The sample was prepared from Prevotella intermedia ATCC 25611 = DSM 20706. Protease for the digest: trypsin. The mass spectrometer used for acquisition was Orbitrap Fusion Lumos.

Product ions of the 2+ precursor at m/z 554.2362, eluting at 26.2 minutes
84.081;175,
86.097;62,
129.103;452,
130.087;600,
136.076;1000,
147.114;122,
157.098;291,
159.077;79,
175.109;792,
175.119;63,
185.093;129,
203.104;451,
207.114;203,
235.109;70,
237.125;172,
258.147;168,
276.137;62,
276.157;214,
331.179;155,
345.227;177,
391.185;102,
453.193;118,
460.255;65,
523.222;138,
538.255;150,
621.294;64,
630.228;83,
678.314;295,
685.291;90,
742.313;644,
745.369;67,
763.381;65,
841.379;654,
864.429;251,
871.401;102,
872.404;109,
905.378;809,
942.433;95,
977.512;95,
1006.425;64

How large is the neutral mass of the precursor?
The expression (m/z − 1.00728) × 2 evaluates to 1106.458 Da.

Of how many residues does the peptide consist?
9 residues in total.

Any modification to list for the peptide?
The answer is yes: oxidation on M5.

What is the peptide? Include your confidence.
1) TTYGM(ox)FDEK - 0.99

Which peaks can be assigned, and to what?
imm(K-NH3) 84.08, y1-H2O 129.10, y1-NH3 130.09, imm(Y) 136.08, y1 147.11, a2 175.11, b2-H2O 185.09, b2 203.10, y2-H2O 258.15, y2 276.16, y3 391.19, y7^2 453.19, y4 538.26, y5-CH4SO 621.29, y6-CH4SO 678.31, y5 685.29, y6 742.31, y7-CH4SO 841.38, y7 905.38, y8-CH4SO 942.43, y8 1006.43

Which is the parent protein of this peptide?
OmpA-like domain-containing protein (CUC04_03535, A0A2G9IFM1), residues 670 to 678 (not unique: other genes encoding it, 13).